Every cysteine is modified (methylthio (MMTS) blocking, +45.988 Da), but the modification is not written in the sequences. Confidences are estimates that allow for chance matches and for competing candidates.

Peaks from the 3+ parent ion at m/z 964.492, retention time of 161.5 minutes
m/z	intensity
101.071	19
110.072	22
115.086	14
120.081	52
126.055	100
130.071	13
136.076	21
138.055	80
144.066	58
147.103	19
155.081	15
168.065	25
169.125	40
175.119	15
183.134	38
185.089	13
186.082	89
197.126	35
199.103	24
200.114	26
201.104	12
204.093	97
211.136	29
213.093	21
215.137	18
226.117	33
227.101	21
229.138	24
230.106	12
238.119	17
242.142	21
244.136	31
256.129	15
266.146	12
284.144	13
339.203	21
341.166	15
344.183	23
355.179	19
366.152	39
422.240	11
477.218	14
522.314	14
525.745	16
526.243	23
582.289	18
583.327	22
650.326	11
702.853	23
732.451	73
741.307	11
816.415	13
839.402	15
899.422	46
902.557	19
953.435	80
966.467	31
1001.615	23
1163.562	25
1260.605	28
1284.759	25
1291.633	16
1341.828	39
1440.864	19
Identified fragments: y8 (899.422) | y11 +FTL (1260.605) | b2 +VP (197.126) | b9 (839.402) | b10 +N (953.435) | b12 +PL (1163.562) | b13 +Q (1291.633) | imm Q (101.071) | imm F (120.081) | imm Y (136.076)
Top hit: VPAPSGTNDNPLQLQVFTLGYDNFVGK
How sure: very likely
Other possibilities: nothing close
Modifications: none | Theoretical neutral mass: 2890.4501 Da | Source protein: Large ribosomal subunit assembly factor BipA (typA, A0A5T0EN69) | Protein positions: 193-219 | Taxon: Campylobacter jejuni | Precursor neutral mass: 2890.454 Da | Order not fixed by the main ion series: V1-P2, A3-D9, P11-L12, L14-V16, F17-L19, G20-K27

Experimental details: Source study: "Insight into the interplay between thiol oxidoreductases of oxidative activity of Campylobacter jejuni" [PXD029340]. Species: Campylobacter jejuni subsp. jejuni 81116. Periplasmic extracts (TSE osmotic shock), TCA precipitation, TCEP reduction, MMTS blocking, trypsin digestion, Oasis SPE; nanoAcquity UPLC BEH C18 (160 min ACN gradient) coupled to Q Exactive; pooled samples also measured in three m/z ranges. Conditions of this sample: strain: 81116; genome: CP000814; material: cells; extract: periplasmic proteins (osmotic shock, TCA precipitation); medium: BHI with 5% fetal bovine serum; time: 16-18 h; setting: microaerobic, 37 °C. Proteins were proteolysed with trypsin. Source instrument: Q Exactive.